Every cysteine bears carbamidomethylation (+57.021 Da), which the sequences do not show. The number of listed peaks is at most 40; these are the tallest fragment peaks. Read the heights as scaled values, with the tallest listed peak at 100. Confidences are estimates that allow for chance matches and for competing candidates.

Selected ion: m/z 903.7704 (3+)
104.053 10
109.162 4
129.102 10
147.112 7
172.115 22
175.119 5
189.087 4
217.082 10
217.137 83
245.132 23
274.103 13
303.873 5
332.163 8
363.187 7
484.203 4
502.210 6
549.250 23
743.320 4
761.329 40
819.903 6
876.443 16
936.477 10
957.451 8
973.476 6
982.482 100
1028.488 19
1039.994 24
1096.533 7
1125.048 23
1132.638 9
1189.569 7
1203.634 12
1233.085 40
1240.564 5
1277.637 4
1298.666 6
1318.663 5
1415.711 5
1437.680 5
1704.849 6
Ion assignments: y1 at 147.112, y3 at 363.187, y5 at 549.250, y7 at 761.329, y9 at 957.451, y10 at 1028.488, y12 at 1240.564, y15 2+ at 819.903, y16 2+ at 876.443, y18 2+ at 982.482, y19 2+ at 1039.994, y20 2+ at 1096.533, y21 2+ at 1125.048, y22 2+ at 1189.569, y23 2+ at 1233.085, b2 at 245.132, b3 at 332.163, y1-H2O at 129.102, y7-H2O at 743.320, y18-H2O 2+ at 973.476, a2 at 217.137, internal SE-CO at 189.087, internal SE at 217.082, internal SEG at 274.103, M immonium at 104.053
Proposed peptides:
1. MISEGLDPDLLERPDAPVPDGESEK - almost certain
PTMs: none; Formula: C115H185N29O44S; Calculated monoisotopic mass: 2708.2851 Da; Matched intensity: 82%; Bonds covered: 15 of 24; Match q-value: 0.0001; Source protein: WASH complex subunit 3 (WASHC3, Q9Y3C0); Location: 156-180; Observed mass: 2708.289 Da

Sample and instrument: Derived from Homo sapiens. Experimental condition: material: right atrium biopsy; clinical group: mitral valve regurgitation; fraction: 10. Protease used: trypsin. Data were collected with HCD fragmentation on Q Exactive.